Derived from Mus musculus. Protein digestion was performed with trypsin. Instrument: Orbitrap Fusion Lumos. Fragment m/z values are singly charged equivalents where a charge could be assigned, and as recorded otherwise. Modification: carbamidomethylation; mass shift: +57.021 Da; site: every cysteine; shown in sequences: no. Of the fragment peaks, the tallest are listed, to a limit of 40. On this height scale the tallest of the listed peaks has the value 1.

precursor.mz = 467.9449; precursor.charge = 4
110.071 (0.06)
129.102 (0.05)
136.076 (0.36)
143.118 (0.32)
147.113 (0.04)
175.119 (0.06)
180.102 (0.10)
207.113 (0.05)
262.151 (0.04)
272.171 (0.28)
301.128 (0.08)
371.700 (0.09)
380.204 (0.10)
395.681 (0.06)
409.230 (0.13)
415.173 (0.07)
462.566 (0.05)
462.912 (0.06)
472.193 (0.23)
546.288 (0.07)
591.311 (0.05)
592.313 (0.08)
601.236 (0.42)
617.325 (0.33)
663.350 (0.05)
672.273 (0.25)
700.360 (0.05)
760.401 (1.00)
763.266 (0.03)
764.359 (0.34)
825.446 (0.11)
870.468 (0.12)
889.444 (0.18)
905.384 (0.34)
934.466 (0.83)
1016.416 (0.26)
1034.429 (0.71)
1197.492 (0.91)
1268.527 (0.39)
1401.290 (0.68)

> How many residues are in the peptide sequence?
The peptide has 15 residues.

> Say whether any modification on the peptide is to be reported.
No modification to report.

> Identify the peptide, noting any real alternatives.
HYNGEAYEDDEHHPR
Confidence in the match: 99%

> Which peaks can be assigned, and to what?
1197.492 [y(9)+], 1034.429 [y(8)+], 601.236 [b(5)+], 1268.527 [y(10)+], 136.076 [Y immonium], 905.384 [y(7)+], 272.171 [y(2)+], 1016.416 [y(8)-H2O+], 672.273 [b(6)+], 472.193 [b(4)+], 409.230 [y(3)+], 301.128 [b(2)+], 546.288 [y(4)+], 415.173 [b(3)+], 395.681 [y(6)++], 175.119 [y(1)+], 110.071 [H immonium]

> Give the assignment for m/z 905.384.
The ion y(7)+ gives the peak at m/z 905.384; it corresponds to the last 7 residues (DDEHHPR), charge 1+.